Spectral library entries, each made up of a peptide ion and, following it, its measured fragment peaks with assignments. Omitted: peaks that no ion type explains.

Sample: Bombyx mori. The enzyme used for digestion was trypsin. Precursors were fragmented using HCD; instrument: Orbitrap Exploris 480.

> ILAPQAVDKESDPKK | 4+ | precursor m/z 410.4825
[
157.134: 267 (int(LA-CO));
169.098: 146 (int(AP));
185.129: 99 (int(LA));
186.635: 631 (y3++);
198.124: 124 (int(PQ-CO));
199.181: 753 (a2);
226.120: 481 (int(PQ));
226.156: 570 (int(PK));
227.178: 386 (b2);
244.130: 103 (int(DK));
275.208: 208 (y2);
297.157: 228 (int(APQ));
372.262: 999 (y3);
447.907: 298 (y12+++);
558.799: 112 (y10++);
574.325: 132 (y5);
614.318: 118 (y11-NH3++);
671.356: 193 (y12++)
]
ID confidence: 0.99

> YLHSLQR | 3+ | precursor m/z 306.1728
[
101.071: 36 (immonium Q);
110.072: 302 (immonium H);
112.087: 23 (immonium R-NH3);
136.076: 999 (immonium Y);
158.093: 23 (y1-NH3);
175.119: 129 (y1);
223.156: 90 (int(LH-CO));
225.099: 35 (int(HS));
251.151: 210 (int(LH));
286.152: 101 (y2-NH3);
303.179: 117 (y2);
311.675: 150 (y5-H2O++);
320.681: 385 (y5++);
338.183: 24 (int(LHS));
368.217: 73 (y6-H2O++);
377.224: 75 (y6++);
414.216: 23 (b3);
416.263: 71 (y3);
485.286: 30 (y4-H2O);
486.273: 30 (y4-NH3);
503.295: 514 (y4);
640.355: 56 (y5)
]
ID confidence: 0.99

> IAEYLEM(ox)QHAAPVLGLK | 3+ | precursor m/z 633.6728
[
157.134: 999 (a2);
169.135: 248 (int(PV-CO));
185.129: 868 (b2);
197.129: 193 (int(PV));
201.087: 219 (int(AE));
249.159: 232 (int(YL-CO));
260.196: 268 (y2);
265.120: 193 (int(EY-CO));
277.156: 175 (int(YL));
293.114: 194 (int(EY));
314.173: 217 (b3);
317.220: 401 (y3);
364.150: 184 (int(AEY));
430.304: 256 (y4);
590.314: 182 (b5);
590.833: 186 (y11++);
626.424: 460 (y6);
697.464: 384 (y7);
711.893: 246 (y13++);
761.427: 216 (y14-CH4SO++);
768.508: 325 (y8);
793.431: 182 (y14++);
905.565: 305 (y9)
]
ID confidence: 0.99

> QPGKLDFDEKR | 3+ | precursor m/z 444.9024
[
175.119: 999 (y1);
207.627: 403 (y3-H2O++);
208.108: 202 (b2-H2O);
303.215: 324 (y2);
347.680: 208 (y5++);
432.258: 330 (y3);
438.899: 271 (p-H2O+++);
547.286: 457 (y4);
622.324: 202 (b6-NH3);
694.354: 215 (y5);
809.381: 193 (y6)
]
ID confidence: 0.99